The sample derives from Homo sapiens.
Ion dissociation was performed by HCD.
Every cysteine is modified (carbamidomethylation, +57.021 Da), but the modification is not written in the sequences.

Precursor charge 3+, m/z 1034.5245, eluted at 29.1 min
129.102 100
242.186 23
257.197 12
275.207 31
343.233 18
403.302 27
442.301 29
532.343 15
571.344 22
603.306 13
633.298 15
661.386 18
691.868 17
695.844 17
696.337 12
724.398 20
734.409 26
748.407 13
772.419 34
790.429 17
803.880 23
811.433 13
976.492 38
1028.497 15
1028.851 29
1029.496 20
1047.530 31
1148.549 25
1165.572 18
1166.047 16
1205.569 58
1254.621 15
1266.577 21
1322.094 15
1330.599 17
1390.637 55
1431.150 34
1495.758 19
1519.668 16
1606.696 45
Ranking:
1. KLTVENSPKQEAGISEGQGTAGEEEEKKK	0.99
Chemical formula: C129H217N37O51
Theoretical neutral mass: 3100.5524 Da
Precursor error: -0.2 ppm
Share of listed intensity explained: 54%
Bond coverage: 16 of 28
Measured neutral mass: 3100.552 Da
Residues the ladder does not order: K1-L2, N6-S7, P8-G13, S15-E16, G17-Q18, G19-T20, G22-E23
Peak identities:
y1-H2O	129.102
b2	242.186
y2-H2O	257.197
y2	275.207
b3	343.233
y3	403.302
b4	442.301
y4	532.343
b5	571.344
y11 2+	603.306
y5	661.386
b13 2+	691.868
y13 2+	695.844
b14 2+	748.407
b7	772.419
y6	790.429
y15 2+	803.880
y8	976.492
precursor-NH3 3+	1028.851
y9	1047.530
y22 2+	1165.572